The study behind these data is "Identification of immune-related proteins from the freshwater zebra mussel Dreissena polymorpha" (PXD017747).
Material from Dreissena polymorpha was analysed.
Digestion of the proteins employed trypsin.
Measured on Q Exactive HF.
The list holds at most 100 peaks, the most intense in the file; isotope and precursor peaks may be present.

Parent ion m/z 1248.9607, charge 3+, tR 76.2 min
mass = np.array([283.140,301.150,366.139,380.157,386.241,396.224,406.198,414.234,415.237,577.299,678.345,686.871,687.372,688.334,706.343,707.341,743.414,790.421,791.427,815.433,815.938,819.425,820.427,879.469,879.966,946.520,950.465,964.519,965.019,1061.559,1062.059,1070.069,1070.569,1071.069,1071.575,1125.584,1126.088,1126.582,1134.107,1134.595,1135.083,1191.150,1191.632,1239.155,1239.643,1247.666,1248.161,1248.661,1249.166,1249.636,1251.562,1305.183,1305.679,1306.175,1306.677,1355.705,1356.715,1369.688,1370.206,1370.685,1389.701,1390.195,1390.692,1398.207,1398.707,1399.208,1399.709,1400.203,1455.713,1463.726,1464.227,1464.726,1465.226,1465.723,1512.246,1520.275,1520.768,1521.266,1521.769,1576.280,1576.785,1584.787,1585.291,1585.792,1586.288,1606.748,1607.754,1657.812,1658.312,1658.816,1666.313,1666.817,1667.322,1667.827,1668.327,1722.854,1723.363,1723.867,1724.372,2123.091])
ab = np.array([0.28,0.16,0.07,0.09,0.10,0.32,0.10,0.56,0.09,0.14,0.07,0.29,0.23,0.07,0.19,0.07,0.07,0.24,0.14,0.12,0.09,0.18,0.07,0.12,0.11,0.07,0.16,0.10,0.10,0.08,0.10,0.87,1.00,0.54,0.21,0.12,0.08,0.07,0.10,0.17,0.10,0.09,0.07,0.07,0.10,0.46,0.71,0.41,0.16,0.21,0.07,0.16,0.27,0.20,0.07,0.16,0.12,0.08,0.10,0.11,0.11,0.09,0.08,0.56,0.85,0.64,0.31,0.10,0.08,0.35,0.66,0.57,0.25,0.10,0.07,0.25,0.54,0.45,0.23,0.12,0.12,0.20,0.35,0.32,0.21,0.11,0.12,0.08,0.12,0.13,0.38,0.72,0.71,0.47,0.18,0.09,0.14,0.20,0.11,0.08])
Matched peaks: 790.421 [y7+], 946.520 [y8+], 686.871 [y12++], 743.414 [y13++], 815.433 [y15++], 879.469 [y16++], 964.519 [y18++], 1070.069 [y20++], 1134.107 [y21++], 1305.183 [y24++], 1369.688 [y25++], 1398.207 [y26++], 1463.726 [y27++], 1520.275 [y28++], 1584.787 [y29++], 1666.313 [y30++], 1722.854 [y31++], 301.150 [b3+], 414.234 [b4+], 577.299 [b5+], 706.343 [b6+], 819.425 [b7+], 950.465 [b8+], 1251.562 [b11+], 1606.748 [b14+], 1355.705 [y12-NH3+], 1061.559 [y20-NH3++], 1125.584 [y21-NH3++], 1239.155 [y23-NH3++], 1389.701 [y26-NH3++], 1657.812 [y30-NH3++], 283.140 [b3-H2O+], 396.224 [b4-H2O+], 688.334 [b6-H2O+], 386.241 [a4+], 678.345 [a6+], 791.427 [a7+], 406.198 [IYE internal], 415.237 [b4+ 13C], 687.372 [y12++ 13C], 707.341 [b6+ 13C], 815.938 [y15++ 13C], 820.427 [b7+ 13C], 879.966 [y16++ 13C], 965.019 [y18++ 13C], 1062.059 [y20-NH3++ 13C], 1070.569 [y20++ 13C], 1071.069 [y20++ 13C2], 1071.575 [y20++ 13C3], 1126.088 [y21-NH3++ 13C], 1126.582 [y21-NH3++ 13C2], 1305.679 [y24++ 13C], 1306.175 [y24++ 13C2], 1306.677 [y24++ 13C3], 1356.715 [y12-NH3+ 13C], 1390.195 [y26-NH3++ 13C], 1390.692 [y26-NH3++ 13C2], 1398.707 [y26++ 13C], 1399.208 [y26++ 13C2], 1399.709 [y26++ 13C3], 1464.227 [y27++ 13C], 1464.726 [y27++ 13C2], 1465.226 [y27++ 13C3], 1520.768 [y28++ 13C], 1521.266 [y28++ 13C2], 1521.769 [y28++ 13C3], 1585.291 [y29++ 13C], 1585.792 [y29++ 13C2], 1586.288 [y29++ 13C3], 1607.754 [b14+ 13C], 1658.312 [y30-NH3++ 13C], 1658.816 [y30-NH3++ 13C2], 1666.817 [y30++ 13C], 1667.322 [y30++ 13C2], 1667.827 [y30++ 13C3], 1723.363 [y31++ 13C], 1723.867 [y31++ 13C2], 1724.372 [y31++ 13C3]
Best match: GDKIYELMGEDNLQPNGIQGSLPLSERPALGNYR - 0.99
PTMs: none; Elemental formula: C162H258N46O54S; Calculated monoisotopic mass: 3743.8577 Da; Precursor error: +0.7 ppm; Share of listed intensity explained: 84%; Cleavages seen: 18 of 33; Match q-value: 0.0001; Species: Dreissena polymorpha; Measured neutral mass: 3743.860 Da